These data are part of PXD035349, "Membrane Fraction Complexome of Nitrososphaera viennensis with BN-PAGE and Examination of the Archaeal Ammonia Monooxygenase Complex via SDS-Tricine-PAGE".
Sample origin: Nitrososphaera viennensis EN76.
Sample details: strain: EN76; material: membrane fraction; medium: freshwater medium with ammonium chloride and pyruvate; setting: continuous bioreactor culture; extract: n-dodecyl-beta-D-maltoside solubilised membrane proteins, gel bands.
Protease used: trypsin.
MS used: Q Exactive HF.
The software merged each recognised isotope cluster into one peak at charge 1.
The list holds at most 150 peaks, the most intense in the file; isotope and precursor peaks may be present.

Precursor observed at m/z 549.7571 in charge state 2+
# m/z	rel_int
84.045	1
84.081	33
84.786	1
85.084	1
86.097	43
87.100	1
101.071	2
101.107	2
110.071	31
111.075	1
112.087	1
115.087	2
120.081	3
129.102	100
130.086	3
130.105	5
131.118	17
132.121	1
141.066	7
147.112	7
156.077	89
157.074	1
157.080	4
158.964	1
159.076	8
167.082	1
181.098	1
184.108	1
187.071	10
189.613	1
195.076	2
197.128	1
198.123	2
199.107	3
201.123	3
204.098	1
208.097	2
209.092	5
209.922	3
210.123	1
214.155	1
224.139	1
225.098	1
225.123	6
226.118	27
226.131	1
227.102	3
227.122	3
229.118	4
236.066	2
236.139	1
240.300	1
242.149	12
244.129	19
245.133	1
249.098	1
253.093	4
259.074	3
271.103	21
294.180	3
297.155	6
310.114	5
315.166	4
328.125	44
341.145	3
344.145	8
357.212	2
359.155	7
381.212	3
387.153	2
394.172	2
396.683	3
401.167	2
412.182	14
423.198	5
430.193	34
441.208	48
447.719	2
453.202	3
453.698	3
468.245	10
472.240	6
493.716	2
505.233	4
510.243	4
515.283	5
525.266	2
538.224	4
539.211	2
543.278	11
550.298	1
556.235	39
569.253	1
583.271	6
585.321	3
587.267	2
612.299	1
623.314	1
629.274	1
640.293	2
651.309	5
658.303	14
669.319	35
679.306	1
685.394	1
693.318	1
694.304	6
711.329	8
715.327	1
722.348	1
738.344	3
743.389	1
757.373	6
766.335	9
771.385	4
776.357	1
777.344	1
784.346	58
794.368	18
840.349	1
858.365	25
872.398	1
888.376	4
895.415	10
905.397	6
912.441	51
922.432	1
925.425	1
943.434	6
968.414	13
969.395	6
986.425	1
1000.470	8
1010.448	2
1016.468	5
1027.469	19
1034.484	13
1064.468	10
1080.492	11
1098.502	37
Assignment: ADKDIDIGDH (near certain, 99%)
PTMs: none
Theoretical neutral mass: 1097.4989 Da
Precursor mass error: +0.7 ppm
Cleavages seen: 9 of 9
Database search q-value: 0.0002
Protein match: Putative iron/lead transporter (NVIE_013460, A0A060HJ83)
Location: 778-787
Taxon: Nitrososphaera viennensis
Labelled peaks: 84.08 -> imm. K-NH3 | 85.08 -> imm. K-NH3 iso1 | 86.10 -> imm. L/I | 87.10 -> imm. L/I iso1 | 101.11 -> imm. K | 110.07 -> imm. H | 111.08 -> imm. H iso1 | 156.08 -> y1 | 157.08 -> y1 iso1 | 159.08 -> a2 | 187.07 -> b2 | 201.12 -> int DI-CO | 229.12 -> int DI | 244.13 -> int DK | 245.13 -> int DK iso1 | 253.09 -> y2-H2O | 271.10 -> y2 | 297.16 -> b3-H2O | 310.11 -> y3-H2O | 315.17 -> b3 | 328.13 -> y3 | 344.15 -> int DID | 357.21 -> int KDI | 359.16 -> int DKD | 401.17 -> int DIGD | 412.18 -> b4-H2O | 423.20 -> y4-H2O | 430.19 -> b4 | 441.21 -> y4 | 447.72 -> y8-H2O^2 | 472.24 -> int DKDI | 505.23 -> y9-H2O^2 | 515.28 -> a5 | 525.27 -> b5-H2O | 538.22 -> y5-H2O | 543.28 -> b5 | 556.24 -> y5 | 640.29 -> b6-H2O | 651.31 -> y6-H2O | 658.30 -> b6 | 669.32 -> y6 | 743.39 -> a7 | 766.34 -> y7-H2O | 771.39 -> b7 | 784.35 -> y7 | 895.42 -> y8-NH3 | 912.44 -> y8 | 925.43 -> b9-H2O | 943.43 -> b9 | 1010.45 -> y9-NH3 | 1027.47 -> y9 | 1098.50 -> prec